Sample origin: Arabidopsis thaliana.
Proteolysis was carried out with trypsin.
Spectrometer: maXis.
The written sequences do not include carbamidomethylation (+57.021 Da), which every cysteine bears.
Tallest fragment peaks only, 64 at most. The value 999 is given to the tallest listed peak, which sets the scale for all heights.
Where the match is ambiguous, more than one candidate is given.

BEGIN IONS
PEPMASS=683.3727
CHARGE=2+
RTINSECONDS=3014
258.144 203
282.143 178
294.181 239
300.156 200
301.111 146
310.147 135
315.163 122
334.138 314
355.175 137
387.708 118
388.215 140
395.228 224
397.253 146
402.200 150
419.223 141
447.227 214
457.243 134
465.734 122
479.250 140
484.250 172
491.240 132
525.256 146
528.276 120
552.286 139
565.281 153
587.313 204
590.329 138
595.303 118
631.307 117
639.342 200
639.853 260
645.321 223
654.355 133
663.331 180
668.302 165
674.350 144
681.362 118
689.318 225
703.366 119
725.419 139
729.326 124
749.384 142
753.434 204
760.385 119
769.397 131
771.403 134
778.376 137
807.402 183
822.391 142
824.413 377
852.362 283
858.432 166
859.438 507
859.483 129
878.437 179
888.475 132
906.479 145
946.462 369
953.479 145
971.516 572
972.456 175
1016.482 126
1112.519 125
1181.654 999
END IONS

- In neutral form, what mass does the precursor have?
  In daltons, 1364.731, from (m/z − 1.00728) × 2.

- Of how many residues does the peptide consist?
  It has 12 residues.

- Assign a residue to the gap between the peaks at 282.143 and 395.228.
  Spacing 113.085 -> leucine or isoleucine (L/I), residue mass 113.084.

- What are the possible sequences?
  SPPLLSSNLYFK, probability 99%

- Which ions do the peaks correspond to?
  282.143 b3, 294.181 y2, 315.163 internal SNL, 395.228 b4, 402.200 internal LSSN, 457.243 y3, 639.853 y11²⁺, 771.403 y6, 858.432 y7, 971.516 y8, 1181.654 y10